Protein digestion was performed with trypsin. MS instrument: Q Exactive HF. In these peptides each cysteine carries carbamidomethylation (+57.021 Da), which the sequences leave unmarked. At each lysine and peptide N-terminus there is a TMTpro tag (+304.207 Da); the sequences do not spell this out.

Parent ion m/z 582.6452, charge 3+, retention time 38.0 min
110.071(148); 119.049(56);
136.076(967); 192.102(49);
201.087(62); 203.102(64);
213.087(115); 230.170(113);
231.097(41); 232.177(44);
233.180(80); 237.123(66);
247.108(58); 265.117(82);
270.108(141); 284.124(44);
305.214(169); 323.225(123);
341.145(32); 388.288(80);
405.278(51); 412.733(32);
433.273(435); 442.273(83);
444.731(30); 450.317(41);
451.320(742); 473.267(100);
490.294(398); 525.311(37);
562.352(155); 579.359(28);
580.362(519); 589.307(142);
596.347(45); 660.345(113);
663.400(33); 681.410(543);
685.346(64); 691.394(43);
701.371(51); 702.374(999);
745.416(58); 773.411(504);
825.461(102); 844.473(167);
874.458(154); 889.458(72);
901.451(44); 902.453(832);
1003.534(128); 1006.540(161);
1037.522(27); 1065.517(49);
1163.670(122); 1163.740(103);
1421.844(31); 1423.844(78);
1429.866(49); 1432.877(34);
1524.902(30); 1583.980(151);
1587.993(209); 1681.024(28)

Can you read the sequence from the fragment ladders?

Charge 3+ and m/z 582.6452 put the neutral mass of the precursor at 1744.914 Da.

y series read C-terminus first; origin at water plus a proton (19.018):
y1 451.320: +432.302 = K(+304.21)
y2 580.362: +129.042 = E
y3 681.410: +101.048 = T
y4 844.473: +163.063 = Y
Subtract the last y ion from the whole peptide (MH+): 901.45 = a gap (residues unknown)

b-ion ladder, read starting at the N-terminus, from a single proton (1.007):
b1 433.273: +432.266 = Q with the terminal +304.21
b2 490.294: +57.021 = G
b4 702.374: +212.080 = a gap (could be D + P, in either order)
b5 773.411: +71.037 = A
b6 902.453: +129.042 = E
b7 1065.517: +163.064 = Y
Going from the last b ion to the whole peptide (MH+ minus water): 662.39 = a gap (residues unknown)

Putting the steps together: QG<212.080>AEYTEK. This is not a full sequence.

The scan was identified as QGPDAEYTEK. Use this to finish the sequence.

The gap of 212.080 is PD, calculated 212.080.
Its calculated mass is 1744.913 Da, and the precursor gives 1744.914.

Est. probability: 99%
Ions assigned: 136.076 immonium Y, 201.087 internal-AE, 203.102 internal-TE-CO, 213.087 internal-PD, 231.097 internal-TE, 237.123 internal-YT-CO, 247.108 internal-YT-H2O, 265.117 internal-YT, 270.108 internal-GPD, 284.124 internal-PDA, 305.214 tag ion, 341.145 internal-GPDA, 405.278 a1, 433.273 b1, 451.320 y1, 473.267 b2-NH3, 490.294 b2, 562.352 y2-H2O, 580.362 y2, 663.400 y3-H2O, 681.410 y3, 685.346 b4-NH3, 702.374 b4, 745.416 a5, 773.411 b5, 844.473 y4, 874.458 a6, 902.453 b6, 1037.522 a7, 1065.517 b7